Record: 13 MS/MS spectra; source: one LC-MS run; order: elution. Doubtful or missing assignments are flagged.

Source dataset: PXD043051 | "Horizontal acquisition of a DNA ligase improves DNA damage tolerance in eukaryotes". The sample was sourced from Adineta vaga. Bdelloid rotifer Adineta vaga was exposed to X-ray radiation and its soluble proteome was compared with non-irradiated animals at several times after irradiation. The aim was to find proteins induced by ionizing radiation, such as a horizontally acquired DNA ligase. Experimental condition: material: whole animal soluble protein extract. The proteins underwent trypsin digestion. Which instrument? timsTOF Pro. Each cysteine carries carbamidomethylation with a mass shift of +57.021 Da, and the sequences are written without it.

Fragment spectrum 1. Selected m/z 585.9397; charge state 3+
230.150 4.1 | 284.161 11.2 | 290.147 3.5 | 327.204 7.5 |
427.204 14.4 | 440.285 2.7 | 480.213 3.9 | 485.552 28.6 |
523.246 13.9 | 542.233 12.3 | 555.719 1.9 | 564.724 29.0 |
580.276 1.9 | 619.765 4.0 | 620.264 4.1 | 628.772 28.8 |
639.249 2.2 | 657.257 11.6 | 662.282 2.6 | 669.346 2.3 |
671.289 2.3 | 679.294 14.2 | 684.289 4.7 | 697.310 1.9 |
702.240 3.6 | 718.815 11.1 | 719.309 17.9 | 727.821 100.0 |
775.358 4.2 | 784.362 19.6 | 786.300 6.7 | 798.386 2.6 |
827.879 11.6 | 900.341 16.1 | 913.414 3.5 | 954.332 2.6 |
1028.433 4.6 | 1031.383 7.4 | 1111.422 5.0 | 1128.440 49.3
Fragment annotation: y2 +DR (290.15), y3 +H (427.20), y4 +D (542.23), y5 +D (657.26), y6 +E (786.30), y7 +N (900.34), y8 +M (1031.38), y9 +P (1128.44), y9++ (564.72), y11++ +SK[Methyl] (679.29), y12++ +P (727.82), y12+++ (485.55), y13++ +L (784.36), y13+++ (523.25), y14++ +S (827.88), y5-H2O (639.25), y9-NH3 (1111.42), y9-H2O++ (555.72), y12-H2O++ (718.82), y12-NH3++ (719.31), y13-H2O++ (775.36), b3-H2O (284.16), SK[Methyl] internal (230.15), PSK[Methyl] internal (327.20), LPSK[Methyl] internal (440.29), PMNEDD internal (702.24)
Ranked matches:
1. TSLPSK[Methyl]PMNEDDHDR	0.65
2. other	0.35

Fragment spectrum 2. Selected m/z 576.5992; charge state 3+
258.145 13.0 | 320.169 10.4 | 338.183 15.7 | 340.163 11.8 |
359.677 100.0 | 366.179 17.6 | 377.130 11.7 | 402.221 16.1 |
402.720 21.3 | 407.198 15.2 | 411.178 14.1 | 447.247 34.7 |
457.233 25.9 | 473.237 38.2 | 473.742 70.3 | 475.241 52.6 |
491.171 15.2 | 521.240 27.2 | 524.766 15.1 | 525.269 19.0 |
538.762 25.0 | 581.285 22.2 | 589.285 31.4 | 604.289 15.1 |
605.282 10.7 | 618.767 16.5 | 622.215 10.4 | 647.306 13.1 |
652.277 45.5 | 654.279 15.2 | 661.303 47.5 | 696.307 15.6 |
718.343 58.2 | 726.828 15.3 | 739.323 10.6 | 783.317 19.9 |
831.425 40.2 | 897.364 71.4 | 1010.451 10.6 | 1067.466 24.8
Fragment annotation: y3 +MEK (407.20), y4 +N (521.24), y5 +M (652.28), y6 +M (783.32), y7 +N (897.36), y8 +I (1010.45), y9 +G (1067.47), y12++ +SHW (739.32), b3 +HLS (338.18), b4 +H (475.24), b6 +WG (718.34), b6++ (359.68), b7 +I (831.43), b8++ +N (473.24), b9++ +M (538.76), b10++ +M (604.29), b11++ +N (661.30), b12++ +M (726.83), y2-H2O (258.15), y10-NH3++ (618.77), b3-H2O (320.17), b4-H2O (457.23), a4 (447.25), NMM internal (377.13), SHW internal (411.18), NMMN internal (491.17)
Ranked matches:
1. HLSHWGINMMNMEK	0.99
Theoretical neutral mass: 1726.7742 Da
Backbone bonds with an ion: 11 of 13

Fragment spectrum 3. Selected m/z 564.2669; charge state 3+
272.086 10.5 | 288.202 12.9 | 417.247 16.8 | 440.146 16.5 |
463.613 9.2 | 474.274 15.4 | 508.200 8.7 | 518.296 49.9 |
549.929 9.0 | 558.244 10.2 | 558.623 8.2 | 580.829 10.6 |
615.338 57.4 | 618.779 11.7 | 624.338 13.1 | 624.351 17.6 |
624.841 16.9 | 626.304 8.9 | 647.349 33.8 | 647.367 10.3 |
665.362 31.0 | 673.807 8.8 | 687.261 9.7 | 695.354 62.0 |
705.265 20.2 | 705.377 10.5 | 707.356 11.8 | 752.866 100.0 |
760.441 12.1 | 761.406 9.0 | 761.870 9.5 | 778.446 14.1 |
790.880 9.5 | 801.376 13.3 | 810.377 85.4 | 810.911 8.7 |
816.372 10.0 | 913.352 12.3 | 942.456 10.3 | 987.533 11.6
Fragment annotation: no ion series assigned
Ranked matches: no reliable match

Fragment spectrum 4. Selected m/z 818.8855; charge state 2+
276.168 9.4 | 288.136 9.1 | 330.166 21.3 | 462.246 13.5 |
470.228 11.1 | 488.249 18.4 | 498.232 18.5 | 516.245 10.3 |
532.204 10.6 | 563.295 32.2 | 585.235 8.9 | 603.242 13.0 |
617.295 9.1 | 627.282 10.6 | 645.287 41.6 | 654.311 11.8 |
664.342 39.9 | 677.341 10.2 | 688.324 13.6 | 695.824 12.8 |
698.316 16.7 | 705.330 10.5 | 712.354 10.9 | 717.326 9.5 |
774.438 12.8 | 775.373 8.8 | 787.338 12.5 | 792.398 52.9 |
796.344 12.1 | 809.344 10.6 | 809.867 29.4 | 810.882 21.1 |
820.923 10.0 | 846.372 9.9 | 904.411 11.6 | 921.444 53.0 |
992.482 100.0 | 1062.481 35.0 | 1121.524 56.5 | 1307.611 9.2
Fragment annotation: no ion series assigned
Ranked matches: no reliable match

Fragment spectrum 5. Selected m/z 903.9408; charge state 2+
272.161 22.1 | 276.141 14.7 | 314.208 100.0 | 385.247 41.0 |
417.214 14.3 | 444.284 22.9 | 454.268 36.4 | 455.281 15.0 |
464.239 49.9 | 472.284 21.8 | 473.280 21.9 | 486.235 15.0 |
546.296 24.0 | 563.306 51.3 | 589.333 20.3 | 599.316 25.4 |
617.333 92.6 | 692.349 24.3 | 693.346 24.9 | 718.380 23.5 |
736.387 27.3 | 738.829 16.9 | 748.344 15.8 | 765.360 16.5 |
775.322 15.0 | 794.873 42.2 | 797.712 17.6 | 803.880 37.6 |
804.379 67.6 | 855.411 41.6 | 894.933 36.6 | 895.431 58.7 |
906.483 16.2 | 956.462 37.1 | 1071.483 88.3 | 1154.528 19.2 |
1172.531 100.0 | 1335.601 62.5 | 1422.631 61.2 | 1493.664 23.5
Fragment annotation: no ion series assigned
Ranked matches: no reliable match

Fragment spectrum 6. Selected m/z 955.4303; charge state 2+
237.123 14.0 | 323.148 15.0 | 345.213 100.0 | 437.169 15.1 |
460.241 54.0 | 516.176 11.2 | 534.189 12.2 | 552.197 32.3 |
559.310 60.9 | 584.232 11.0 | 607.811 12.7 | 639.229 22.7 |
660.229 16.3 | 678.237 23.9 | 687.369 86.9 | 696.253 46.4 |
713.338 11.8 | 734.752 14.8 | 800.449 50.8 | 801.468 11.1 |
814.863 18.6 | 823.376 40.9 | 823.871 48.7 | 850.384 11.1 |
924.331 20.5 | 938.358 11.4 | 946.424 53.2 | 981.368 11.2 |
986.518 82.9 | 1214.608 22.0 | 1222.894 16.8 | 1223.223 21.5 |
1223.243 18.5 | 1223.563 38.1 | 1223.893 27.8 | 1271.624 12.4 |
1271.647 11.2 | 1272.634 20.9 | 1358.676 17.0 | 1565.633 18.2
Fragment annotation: y3 +PTK (345.21), y4 +D (460.24), y5 +V (559.31), y6 +Q (687.37), y7 +L (800.45), y9 +GE (986.52), y11 +PM (1214.61), y11++ (607.81), y12 +G (1271.62), y13 +S (1358.68), y16++ +GDD (823.38), b4 (437.17), b5 +D (552.20), b6 +S (639.23), b7 +G (696.25), b9 +PM (924.33), b10 +G (981.37), b15 (1565.63), y16-NH3++ (814.86), b5-H2O (534.19), b7-H2O (678.24), a2 (237.12), precursor-H2O++ (946.42), y16++ M+1 (823.87)
Ranked matches:
1. TYGDDSGPMGELQVDPTK	0.99
Theoretical neutral mass: 1908.8411 Da
Backbone bonds with an ion: 12 of 17

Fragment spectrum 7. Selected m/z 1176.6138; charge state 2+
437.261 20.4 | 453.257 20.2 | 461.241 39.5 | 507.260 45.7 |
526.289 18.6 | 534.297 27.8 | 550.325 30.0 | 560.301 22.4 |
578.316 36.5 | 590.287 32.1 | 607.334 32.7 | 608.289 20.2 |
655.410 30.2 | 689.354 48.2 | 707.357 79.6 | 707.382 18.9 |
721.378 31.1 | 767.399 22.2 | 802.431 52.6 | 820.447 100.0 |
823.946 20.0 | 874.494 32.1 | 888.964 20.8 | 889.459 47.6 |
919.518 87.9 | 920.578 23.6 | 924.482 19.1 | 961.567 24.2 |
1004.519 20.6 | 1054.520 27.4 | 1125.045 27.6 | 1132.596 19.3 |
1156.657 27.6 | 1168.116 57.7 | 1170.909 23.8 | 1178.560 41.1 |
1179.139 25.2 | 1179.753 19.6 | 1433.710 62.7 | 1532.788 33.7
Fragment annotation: no ion series assigned
Ranked matches: no confident match

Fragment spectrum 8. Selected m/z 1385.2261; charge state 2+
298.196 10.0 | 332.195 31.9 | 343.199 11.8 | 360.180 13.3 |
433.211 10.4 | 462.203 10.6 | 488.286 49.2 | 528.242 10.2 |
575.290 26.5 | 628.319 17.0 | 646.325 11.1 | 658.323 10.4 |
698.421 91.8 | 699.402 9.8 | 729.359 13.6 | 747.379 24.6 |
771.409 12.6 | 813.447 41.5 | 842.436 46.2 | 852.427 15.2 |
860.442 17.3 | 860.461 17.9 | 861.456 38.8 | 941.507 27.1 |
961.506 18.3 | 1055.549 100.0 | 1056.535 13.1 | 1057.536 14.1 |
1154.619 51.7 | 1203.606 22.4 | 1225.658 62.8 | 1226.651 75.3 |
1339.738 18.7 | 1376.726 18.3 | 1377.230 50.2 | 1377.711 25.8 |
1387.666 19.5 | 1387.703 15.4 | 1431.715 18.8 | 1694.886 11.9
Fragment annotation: y3 +QGK (332.20), y16 (1694.89), y22++ (1154.62), b5 (462.20), b6 +L (575.29), b7 +A (646.33), b8 +T (747.38), b9 +L (860.46), b10 +T (961.51), b7-H2O (628.32), b8-H2O (729.36), b9-H2O (842.44), b11-H2O (1057.54), precursor-NH3++ (1376.73), precursor-NH3++ M+1 (1377.23)
Ranked matches:
1. MSAATLATLTNPEVISVN[Deamidated]QDPLGIQGK	0.60
2. MSAATLATLTNPEVISVNQ[Deamidated]DPLGIQGK	0.15
3. MSAATLATLTNPEVISVNQDPLGIQGK at M+1	0.15
A deamidated peptide is hard to tell from a heavier isotope of the unmodified one.

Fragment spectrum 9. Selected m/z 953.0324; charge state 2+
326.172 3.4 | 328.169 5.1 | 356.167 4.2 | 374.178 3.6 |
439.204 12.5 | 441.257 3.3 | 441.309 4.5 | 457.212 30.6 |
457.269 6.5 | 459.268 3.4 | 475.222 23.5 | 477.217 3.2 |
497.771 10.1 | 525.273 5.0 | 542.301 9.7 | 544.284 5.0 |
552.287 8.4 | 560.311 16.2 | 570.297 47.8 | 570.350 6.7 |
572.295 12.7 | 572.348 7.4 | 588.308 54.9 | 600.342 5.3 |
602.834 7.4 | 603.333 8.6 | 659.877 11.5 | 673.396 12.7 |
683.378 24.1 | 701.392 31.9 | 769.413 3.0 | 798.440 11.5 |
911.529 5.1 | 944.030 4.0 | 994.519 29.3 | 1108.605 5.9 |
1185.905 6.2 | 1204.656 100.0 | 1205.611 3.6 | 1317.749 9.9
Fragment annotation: no ion series assigned
Ranked matches: none found

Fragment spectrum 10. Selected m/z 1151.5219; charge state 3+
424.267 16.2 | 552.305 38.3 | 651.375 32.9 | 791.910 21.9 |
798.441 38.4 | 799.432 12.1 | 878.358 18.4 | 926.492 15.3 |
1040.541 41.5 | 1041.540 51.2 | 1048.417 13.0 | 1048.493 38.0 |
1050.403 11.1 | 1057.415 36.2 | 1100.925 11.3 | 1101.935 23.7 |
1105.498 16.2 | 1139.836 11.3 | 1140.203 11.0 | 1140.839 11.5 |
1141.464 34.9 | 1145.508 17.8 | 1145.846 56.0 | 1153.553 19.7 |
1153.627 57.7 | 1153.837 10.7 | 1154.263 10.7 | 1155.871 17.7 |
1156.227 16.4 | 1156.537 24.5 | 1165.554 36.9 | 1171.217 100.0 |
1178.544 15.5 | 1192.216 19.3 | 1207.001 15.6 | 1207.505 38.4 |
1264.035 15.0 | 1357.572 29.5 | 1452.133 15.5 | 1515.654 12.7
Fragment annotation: no ion series assigned
Ranked matches: no reliable match

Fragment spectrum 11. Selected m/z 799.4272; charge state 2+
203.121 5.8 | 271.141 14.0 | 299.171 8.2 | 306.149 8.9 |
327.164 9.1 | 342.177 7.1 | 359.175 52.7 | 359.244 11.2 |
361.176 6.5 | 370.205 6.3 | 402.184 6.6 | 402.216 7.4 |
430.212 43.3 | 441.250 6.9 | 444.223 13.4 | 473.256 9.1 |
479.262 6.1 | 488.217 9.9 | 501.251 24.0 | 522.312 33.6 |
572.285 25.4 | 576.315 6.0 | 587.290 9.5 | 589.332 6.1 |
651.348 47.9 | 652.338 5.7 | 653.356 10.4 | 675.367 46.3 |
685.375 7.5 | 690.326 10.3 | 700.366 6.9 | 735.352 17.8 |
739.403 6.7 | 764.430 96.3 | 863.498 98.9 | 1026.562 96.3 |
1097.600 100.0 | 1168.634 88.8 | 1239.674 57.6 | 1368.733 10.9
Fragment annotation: no ion series assigned
Ranked matches: unassigned

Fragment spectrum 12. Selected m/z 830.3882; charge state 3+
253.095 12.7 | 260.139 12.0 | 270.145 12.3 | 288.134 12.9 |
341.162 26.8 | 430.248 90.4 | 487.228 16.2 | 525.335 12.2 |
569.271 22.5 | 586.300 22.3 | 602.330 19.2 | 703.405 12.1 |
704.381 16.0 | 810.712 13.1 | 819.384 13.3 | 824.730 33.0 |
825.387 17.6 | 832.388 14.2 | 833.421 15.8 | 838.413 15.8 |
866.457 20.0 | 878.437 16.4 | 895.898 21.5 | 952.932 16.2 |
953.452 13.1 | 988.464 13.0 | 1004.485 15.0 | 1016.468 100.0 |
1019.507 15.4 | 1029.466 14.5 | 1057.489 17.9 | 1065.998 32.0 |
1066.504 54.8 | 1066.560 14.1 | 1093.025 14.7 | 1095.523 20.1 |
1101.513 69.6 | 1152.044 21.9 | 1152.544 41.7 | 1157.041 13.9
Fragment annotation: y3 +PWK (430.25), y7 (866.46), y10 +GGN[Deamidated] (1095.52), y16++ (895.90), y19++ +GAL (1016.47), y20++ +V (1066.00), y21++ +A (1101.51), y22++ +T (1152.04), b2 +WT (288.13), b6 (586.30), y20-NH3++ (1057.49), b3-H2O (341.16), a2 (260.14), y20++ M+1 (1066.50), y22++ M+1 (1152.54)
Ranked matches:
1. WTAVGALSSFMENGGN[Deamidated]GEHLPWK	0.80
2. other	0.20

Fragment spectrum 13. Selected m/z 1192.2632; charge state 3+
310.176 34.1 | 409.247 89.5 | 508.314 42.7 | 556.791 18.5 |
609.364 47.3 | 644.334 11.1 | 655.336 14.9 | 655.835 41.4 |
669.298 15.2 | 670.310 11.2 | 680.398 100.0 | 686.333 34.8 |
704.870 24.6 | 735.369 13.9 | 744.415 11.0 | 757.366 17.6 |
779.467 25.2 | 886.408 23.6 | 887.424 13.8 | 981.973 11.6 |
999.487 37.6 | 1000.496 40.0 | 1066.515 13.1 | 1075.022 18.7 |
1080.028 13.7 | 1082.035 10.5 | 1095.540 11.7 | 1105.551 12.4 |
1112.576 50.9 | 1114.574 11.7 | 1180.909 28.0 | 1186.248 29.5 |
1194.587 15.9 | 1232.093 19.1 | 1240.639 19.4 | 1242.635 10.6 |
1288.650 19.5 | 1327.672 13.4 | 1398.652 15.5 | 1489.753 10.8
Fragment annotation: no ion series assigned
Ranked matches: no confident match